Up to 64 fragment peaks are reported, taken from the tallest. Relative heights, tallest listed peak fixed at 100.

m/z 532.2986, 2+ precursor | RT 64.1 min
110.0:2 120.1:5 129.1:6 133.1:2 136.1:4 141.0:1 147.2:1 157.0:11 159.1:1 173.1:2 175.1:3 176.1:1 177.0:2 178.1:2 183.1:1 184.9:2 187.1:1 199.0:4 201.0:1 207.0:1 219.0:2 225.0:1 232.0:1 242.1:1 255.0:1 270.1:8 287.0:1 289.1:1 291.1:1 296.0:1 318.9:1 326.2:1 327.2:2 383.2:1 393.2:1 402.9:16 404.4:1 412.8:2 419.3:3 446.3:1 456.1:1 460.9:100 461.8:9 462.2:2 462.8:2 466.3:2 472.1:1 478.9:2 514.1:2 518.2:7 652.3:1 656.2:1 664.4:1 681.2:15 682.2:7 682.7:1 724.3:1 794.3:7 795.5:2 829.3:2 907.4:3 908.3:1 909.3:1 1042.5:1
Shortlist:
1. VVAALRASYN [45%]
Annotation: 681.2 is b(7), 270.1 is b(3), 794.3 is y(7), 682.2 is b(7) 13C, 136.1 is imm Y, 199.0 is b(2), 795.5 is y(7) 13C, 133.1 is y(1)

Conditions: The proteins underwent trypsin digestion. The fragmentation method was HCD. Fragment m/z values are accurate only to about 0.5.